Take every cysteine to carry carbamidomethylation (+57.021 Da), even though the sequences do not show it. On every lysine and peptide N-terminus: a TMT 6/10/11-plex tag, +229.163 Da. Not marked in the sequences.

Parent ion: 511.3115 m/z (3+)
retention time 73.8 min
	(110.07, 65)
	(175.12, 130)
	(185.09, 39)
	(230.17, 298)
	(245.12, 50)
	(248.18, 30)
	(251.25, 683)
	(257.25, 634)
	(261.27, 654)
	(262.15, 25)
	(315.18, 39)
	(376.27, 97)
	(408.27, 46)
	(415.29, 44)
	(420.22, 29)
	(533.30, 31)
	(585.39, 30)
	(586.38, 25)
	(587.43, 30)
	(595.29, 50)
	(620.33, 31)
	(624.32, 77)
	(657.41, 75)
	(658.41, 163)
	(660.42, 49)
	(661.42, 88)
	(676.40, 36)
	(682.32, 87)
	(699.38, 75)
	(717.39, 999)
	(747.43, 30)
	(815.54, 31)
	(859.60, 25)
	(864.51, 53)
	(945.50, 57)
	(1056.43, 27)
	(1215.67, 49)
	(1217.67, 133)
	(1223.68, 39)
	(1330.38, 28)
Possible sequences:
1. KLDPSLSASR (99%)
Modified residues: only the fixed ones; Molecular formula: C61[13C]8H120N16[15N]2O20; Monoisotopic mass: 1530.9135 Da; Mass error: -0.6 ppm; Intensity explained: 36%; Bond coverage: 7 of 9; Source protein: Spectrin alpha (MGAL_10B045158, A0A8B6D810); Protein's organism: Mytilus galloprovincialis; Order not shown by the fragments: L2-D3, S7-A8
What each peak is: [(175.12, "y1"), (230.17, "whole tag"), (245.12, "y2-NH3"), (262.15, "y2"), (315.18, "y3-H2O"), (408.27, "b3²⁺"), (420.22, "y4"), (533.30, "y5"), (587.43, "b1"), (620.33, "y6"), (699.38, "y7-H2O"), (717.39, "y7"), (815.54, "b3"), (945.50, "y9")]

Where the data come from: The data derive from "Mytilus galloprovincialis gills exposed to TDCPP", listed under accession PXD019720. The sample analysed here came from Mytilus galloprovincialis. Experimental condition: run type: fraction series; material: gills; mixed conditions: control, solvent control (acetone) and TDCPP 10 µg/L at 7 and 28 days; extract: high pH reversed-phase peptide fraction; fraction: fraction 7. Digestion protease: trypsin. Acquired on LTQ Orbitrap Elite.